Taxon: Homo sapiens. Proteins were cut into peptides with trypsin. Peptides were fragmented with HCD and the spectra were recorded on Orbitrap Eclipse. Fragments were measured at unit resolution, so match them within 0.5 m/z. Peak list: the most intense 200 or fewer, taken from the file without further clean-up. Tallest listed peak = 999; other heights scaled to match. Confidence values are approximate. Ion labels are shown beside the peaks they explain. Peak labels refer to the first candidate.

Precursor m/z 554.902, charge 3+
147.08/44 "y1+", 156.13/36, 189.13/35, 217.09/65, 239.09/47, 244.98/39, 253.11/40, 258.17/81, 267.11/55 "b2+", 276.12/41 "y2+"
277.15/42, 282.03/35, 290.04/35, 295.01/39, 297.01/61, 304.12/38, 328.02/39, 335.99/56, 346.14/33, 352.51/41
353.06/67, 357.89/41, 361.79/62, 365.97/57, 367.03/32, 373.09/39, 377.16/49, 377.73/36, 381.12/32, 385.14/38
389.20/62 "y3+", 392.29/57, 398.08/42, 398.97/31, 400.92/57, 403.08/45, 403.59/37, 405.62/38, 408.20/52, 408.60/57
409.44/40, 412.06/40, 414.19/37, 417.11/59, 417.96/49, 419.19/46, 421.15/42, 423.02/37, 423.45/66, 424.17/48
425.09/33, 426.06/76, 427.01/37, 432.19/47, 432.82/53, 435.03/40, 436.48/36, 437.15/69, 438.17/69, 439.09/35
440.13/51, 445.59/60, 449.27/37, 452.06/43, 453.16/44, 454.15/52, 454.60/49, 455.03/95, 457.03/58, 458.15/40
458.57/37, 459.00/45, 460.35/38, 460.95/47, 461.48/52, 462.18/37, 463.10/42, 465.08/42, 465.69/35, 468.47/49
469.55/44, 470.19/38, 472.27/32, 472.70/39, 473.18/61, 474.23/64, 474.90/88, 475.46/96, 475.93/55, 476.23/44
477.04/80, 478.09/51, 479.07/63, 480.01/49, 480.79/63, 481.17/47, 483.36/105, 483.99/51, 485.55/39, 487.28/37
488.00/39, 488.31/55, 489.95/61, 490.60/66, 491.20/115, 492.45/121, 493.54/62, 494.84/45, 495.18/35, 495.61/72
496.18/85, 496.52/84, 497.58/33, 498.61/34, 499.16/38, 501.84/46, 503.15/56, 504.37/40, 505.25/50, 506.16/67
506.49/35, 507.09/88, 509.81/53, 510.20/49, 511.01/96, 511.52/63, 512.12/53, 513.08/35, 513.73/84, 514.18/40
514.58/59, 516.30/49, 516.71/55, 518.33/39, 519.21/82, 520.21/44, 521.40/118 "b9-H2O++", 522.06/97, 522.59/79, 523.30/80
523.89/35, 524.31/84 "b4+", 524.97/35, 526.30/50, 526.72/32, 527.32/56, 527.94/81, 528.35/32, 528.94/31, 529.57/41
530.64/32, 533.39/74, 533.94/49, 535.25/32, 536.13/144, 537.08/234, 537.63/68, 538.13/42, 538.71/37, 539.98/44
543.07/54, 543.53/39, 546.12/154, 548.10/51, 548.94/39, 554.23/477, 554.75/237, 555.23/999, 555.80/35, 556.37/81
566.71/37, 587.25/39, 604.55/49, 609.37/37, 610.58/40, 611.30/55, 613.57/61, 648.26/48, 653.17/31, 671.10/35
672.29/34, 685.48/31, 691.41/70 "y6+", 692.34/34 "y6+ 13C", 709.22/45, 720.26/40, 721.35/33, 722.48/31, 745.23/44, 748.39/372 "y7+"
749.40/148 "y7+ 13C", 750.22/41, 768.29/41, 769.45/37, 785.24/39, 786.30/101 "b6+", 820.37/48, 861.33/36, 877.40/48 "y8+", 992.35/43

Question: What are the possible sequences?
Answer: EHQEM[Oxidation]DEGSQSLEK
Confidence: high